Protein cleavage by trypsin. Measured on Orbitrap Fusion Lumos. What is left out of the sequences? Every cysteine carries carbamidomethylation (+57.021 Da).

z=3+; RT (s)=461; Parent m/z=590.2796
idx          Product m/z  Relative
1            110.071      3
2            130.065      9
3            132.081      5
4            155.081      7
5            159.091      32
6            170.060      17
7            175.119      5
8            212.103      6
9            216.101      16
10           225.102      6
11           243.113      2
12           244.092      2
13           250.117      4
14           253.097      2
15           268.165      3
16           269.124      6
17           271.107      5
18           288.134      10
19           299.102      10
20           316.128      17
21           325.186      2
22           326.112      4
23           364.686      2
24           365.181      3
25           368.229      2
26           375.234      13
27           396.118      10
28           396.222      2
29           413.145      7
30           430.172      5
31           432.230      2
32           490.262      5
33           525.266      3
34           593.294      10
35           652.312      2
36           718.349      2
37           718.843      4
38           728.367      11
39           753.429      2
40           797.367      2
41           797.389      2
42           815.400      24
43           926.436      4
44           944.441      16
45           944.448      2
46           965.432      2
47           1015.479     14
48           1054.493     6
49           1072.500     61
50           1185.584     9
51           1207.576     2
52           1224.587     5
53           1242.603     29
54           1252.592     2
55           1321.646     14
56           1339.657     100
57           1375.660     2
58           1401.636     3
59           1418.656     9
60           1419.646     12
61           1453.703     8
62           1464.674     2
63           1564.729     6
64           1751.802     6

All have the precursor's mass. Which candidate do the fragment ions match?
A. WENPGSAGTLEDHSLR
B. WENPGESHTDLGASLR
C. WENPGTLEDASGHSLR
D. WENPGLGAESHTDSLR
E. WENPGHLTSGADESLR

Which one? D, WENPGLGAESHTDSLR.

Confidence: 0.99
Assigned peaks:
m/z 110.071: imm H
m/z 155.081: int. PG
m/z 159.091: imm W
m/z 175.119: y1
m/z 212.103: int. NP
m/z 244.092: int. EN
m/z 268.165: int. PGL
m/z 269.124: int. NPG
m/z 288.134: a2
m/z 316.128: b2
m/z 325.186: int. PGLG
m/z 364.686: y6^2
m/z 375.234: y3
m/z 396.222: int. PGLGA
m/z 413.145: b3-NH3
m/z 430.172: b3
m/z 490.262: y4
m/z 525.266: int. PGLGAE
m/z 593.294: y11^2
m/z 718.349: y14-H2O^2
m/z 718.843: y14-NH3^2
m/z 728.367: y6
m/z 797.389: y7-H2O
m/z 815.400: y7
m/z 926.436: y8-H2O
m/z 944.441: y8
m/z 1015.479: y9
m/z 1054.493: y10-H2O
m/z 1072.500: y10
m/z 1185.584: y11
m/z 1224.587: y12-H2O
m/z 1242.603: y12
m/z 1321.646: y13-H2O
m/z 1339.657: y13
m/z 1453.703: y14
m/z 1564.729: y15-H2O